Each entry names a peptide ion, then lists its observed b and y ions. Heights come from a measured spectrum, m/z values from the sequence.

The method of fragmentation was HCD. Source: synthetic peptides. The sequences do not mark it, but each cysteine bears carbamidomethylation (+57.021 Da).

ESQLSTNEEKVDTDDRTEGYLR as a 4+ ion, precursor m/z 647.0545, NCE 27
505.257 Th, 999 "y8^2"
709.998 Th, 911 "y18^3"
613.294 Th, 434 "y10^2"
720.342 Th, 416 "y12^2"
747.693 Th, 334 "y19^3"
670.807 Th, 327 "y11^2"
680.987 Th, 318 "y17^3"
784.389 Th, 244 "y13^2"
693.310 Th, 161 "b18^3"
913.432 Th, 155 "y15^2"
848.910 Th, 141 "y14^2"
217.082 Th, 133 "b2"
447.743 Th, 117 "y7^2"
175.119 Th, 114 "y1"
345.140 Th, 102 "b3"
562.770 Th, 57 "y9^2"
508.288 Th, 45 "y4"

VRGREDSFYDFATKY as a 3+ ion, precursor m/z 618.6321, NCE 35
613.283 Th, 999 "b10^2"
357.188 Th, 255 "b6^2"
722.336 Th, 247 "b12^2"
686.818 Th, 242 "b11^2"
182.081 Th, 179 "y1"
310.176 Th, 115 "y2"
772.860 Th, 79 "b13^2"
555.770 Th, 41 "b9^2"
713.369 Th, 31 "b6"
474.238 Th, 28 "b8^2"
836.908 Th, 25 "b14^2"
411.224 Th, 23 "y3"
400.704 Th, 23 "b7^2"
629.329 Th, 14 "y5"
299.675 Th, 13 "b5^2"
256.177 Th, 9 "b2"
469.299 Th, 7 "b4"

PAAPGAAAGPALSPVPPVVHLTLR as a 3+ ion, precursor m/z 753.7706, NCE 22
516.322 Th, 999 "y9^2"
1031.636 Th, 242 "y9"
240.134 Th, 237 "b3"
1010.589 Th, 202 "y21^2"
614.382 Th, 182 "y11^2"
1228.668 Th, 171 "b15"
1227.757 Th, 78 "y11"
657.898 Th, 69 "y12^2"
607.320 Th, 68 "b8"
169.097 Th, 68 "b2"
945.515 Th, 67 "b12"
465.246 Th, 55 "b6"
826.996 Th, 46 "y16^2"
832.431 Th, 44 "b11"
862.515 Th, 44 "y17^2"
536.283 Th, 42 "b7"
664.341 Th, 40 "b9"
934.583 Th, 39 "y8"
394.208 Th, 37 "b5"
798.485 Th, 36 "y15^2"
898.033 Th, 29 "y18^2"
1046.107 Th, 24 "y22^2"
1314.789 Th, 23 "y12"
175.119 Th, 17 "y1"
1130.704 Th, 12 "y10"
962.062 Th, 10 "y20^2"
337.187 Th, 9 "b4"
467.795 Th, 8 "y8^2"
639.394 Th, 8 "y5"
389.251 Th, 8 "y3"

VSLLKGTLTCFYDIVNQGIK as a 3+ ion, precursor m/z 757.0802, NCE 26
886.499 Th, 999 "y8"
658.388 Th, 930 "y6"
1049.563 Th, 570 "y9"
559.320 Th, 536 "y5"
771.472 Th, 425 "y7"
749.884 Th, 395 "b13^2"
1073.602 Th, 256 "b10"
1220.671 Th, 182 "b11"
1196.631 Th, 179 "y10"
913.572 Th, 178 "b9"
147.113 Th, 172 "y1"
812.524 Th, 165 "b8"
525.285 Th, 138 "y9^2"
317.218 Th, 136 "y3"
187.108 Th, 117 "b2"
610.839 Th, 111 "b11^2"
413.276 Th, 110 "b4"
537.305 Th, 103 "b10^2"
678.834 Th, 84 "y11^2"
445.277 Th, 83 "y4"
300.192 Th, 79 "b3"
1042.066 Th, 74 "y18^2"
699.440 Th, 68 "b7"
159.113 Th, 67 "y3^2"
1498.761 Th, 64 "b13"
598.819 Th, 63 "y10^2"
1085.583 Th, 62 "y19^2"
806.426 Th, 59 "b14^2"
260.197 Th, 57 "y2"
541.371 Th, 49 "b5"
457.289 Th, 48 "b9^2"
928.982 Th, 47 "y16^2"
985.524 Th, 47 "y17^2"
1356.662 Th, 44 "y11"
692.371 Th, 41 "b12^2"
977.011 Th, 34 "b17^2"
386.240 Th, 33 "y7^2"
1005.522 Th, 22 "b18^2"
729.358 Th, 21 "y12^2"
1383.734 Th, 20 "b12"
855.960 Th, 19 "b15^2"
598.392 Th, 16 "b6"
1611.845 Th, 11 "b14"
406.766 Th, 7 "b8^2"
1062.064 Th, 6 "b19^2"
443.753 Th, 5 "y8^2"
912.982 Th, 5 "b16^2"